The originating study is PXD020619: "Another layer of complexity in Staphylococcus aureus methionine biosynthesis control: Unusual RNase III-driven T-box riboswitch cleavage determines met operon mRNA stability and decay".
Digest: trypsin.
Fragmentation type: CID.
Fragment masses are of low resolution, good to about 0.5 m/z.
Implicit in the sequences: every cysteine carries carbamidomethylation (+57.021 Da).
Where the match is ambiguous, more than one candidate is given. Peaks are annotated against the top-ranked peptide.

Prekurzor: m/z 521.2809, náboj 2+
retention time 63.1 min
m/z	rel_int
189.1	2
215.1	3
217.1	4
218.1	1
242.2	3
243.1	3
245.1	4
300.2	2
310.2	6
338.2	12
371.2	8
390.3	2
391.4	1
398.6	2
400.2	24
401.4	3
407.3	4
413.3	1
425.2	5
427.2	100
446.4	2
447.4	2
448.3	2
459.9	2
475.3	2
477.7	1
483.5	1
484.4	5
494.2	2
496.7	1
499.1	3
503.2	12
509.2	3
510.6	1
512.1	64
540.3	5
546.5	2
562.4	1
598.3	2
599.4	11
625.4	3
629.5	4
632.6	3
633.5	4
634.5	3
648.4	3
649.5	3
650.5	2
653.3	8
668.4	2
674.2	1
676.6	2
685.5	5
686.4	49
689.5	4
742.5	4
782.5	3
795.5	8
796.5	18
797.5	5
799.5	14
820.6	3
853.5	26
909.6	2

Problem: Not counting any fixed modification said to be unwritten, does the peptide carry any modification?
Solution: Modified: yes (a heavy SILAC label on K9).

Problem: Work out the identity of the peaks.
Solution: y2 242.2; b3-H2O 338.2; y3 371.2; y7++ 400.2; y4 484.4; parent-H2O++ 512.1; b5-H2O 540.3; y5 599.4; b6-H2O 653.3; y6 686.4; y7 799.5

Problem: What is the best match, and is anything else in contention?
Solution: EIISDIESK[+8.0142] (confidence 99%)

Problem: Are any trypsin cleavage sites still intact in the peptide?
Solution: None were missed.

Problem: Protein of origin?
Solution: Uncharacterized protein (NWMN_1861, A0A0H3K9B0), residues 47 to 55.

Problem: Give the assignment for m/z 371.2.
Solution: Ion y3 is the peak at m/z 371.2: the last 3 residues (ESK), charge 1+.